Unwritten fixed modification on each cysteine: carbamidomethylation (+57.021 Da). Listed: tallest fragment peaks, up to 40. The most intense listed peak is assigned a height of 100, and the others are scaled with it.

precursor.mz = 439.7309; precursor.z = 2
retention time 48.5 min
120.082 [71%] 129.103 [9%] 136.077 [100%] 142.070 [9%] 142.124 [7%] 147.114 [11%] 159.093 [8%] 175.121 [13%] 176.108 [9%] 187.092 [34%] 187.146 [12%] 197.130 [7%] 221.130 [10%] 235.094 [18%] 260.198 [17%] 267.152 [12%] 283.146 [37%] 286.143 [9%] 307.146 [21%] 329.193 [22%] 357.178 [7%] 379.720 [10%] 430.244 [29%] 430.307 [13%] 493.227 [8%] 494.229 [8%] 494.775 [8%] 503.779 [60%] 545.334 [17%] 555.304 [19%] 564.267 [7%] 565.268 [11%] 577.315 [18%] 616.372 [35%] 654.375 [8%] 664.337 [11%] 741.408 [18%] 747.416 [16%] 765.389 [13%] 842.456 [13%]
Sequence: MMAN[+0.9840]GILK
Match probability: 99%
Close rivals: none
PTMs: deamidation on N4 | Monoisotopic mass: 877.4401 Da | Precursor mass error: +8.1 ppm | Share of listed intensity explained: 18% | Bond coverage: 6 of 7 | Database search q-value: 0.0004 | Source protein: Adenosylhomocysteinase (AHCY, P23526) | Position in protein: 167-174 | Species: Homo sapiens | Residues the ladder does not order: G5-I6
Peak annotations:
616.37	y6
235.09	a2
260.20	y2
545.33	y5
747.42	y7
430.31	y4
147.11	y1
129.10	y1-H2O

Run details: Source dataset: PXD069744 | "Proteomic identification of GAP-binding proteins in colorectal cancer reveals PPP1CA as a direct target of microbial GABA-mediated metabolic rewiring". Origin (species): Homo sapiens. Conditions of this sample: strain: RKO; material: cell lysate; health: colorectal cancer; treatment: glyceraldehyde 3-phosphate. Peptides were produced with trypsin as the protease. MS2 spectra: HCD, acquired on Orbitrap Fusion Lumos.